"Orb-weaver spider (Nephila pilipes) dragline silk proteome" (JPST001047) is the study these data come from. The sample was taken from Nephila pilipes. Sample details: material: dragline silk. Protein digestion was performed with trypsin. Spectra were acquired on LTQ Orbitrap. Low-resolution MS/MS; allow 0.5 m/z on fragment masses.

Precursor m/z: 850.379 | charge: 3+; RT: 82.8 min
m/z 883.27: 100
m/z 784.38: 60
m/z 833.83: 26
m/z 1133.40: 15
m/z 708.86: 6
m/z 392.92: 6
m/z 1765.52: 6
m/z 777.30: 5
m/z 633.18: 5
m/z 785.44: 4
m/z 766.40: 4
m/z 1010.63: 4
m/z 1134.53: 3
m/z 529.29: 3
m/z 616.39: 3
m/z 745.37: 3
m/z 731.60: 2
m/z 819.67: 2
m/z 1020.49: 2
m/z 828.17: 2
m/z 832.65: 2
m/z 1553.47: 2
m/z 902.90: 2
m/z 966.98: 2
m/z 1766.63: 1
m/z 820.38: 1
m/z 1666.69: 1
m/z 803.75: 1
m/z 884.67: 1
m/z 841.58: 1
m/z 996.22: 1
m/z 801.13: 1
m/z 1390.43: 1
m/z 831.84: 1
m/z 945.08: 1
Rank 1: C(+39.99)RNPAYC(+57.02)DIPC(+57.02)YLVPASPC(+57.02)PR
Assignment confidence: 35%
Competing matches: another sequence or form (prob. 65%)
Labelled peaks:
y8 or b14^2 883.27
y7 784.38
b13^2 833.83
b9 1133.40
y12^2 708.86
y7^2 392.92
b14 1765.52
b12^2 777.30
y7+i 785.44
y7-H2O 766.40
b9+i 1134.53
y4 529.29
y5 616.39
b6 745.37
b8 1020.49
b12 1553.47
b14+i 1766.63
b13 1666.69